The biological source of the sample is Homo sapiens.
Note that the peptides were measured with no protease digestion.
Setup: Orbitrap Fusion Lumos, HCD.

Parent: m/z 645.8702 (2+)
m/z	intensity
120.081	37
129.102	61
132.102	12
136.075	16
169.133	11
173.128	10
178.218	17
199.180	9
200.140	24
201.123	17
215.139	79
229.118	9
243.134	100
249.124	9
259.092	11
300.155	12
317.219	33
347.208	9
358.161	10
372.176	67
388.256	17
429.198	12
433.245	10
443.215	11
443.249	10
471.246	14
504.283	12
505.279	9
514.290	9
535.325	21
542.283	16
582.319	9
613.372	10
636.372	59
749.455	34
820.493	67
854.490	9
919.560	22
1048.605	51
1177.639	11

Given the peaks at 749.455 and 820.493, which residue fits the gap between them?
Observed difference: 71.038. Matching residue: alanine (A). Residue mass: 71.037.

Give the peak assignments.
y1	132.102
y3	317.219
y4	388.256
y5	535.325
y6	636.372
y7	749.455
y8	820.493
y9	919.560
y10	1048.605
y11	1177.639
b2	243.134
b3	372.176
b4	471.246
b5	542.283
a2	215.139
a4	443.249
a5	514.290
int(AK)	200.140
int(EV-CO)	201.123
int(EV)	229.118
int(TF)	249.124
int(EE)	259.092
int(EVA)	300.155
int(FAK)	347.208
int(EEV)	358.161
int(EEVA)	429.198
int(AITF)	433.245
immonium F	120.081

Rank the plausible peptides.
#1 LEEVAITFAKGL | 99%

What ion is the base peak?
The peak at m/z 243.134 is the ion b2, which here means the first 2 residues (LE), charge 1+.

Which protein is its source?
Trifunctional enzyme subunit alpha, mitochondrial (HADHA, P40939), residues 240 to 251.

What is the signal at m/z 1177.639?
The signal at m/z 1177.639 is annotated y11: the last 11 residues (EEVAITFAKGL), charge 1+.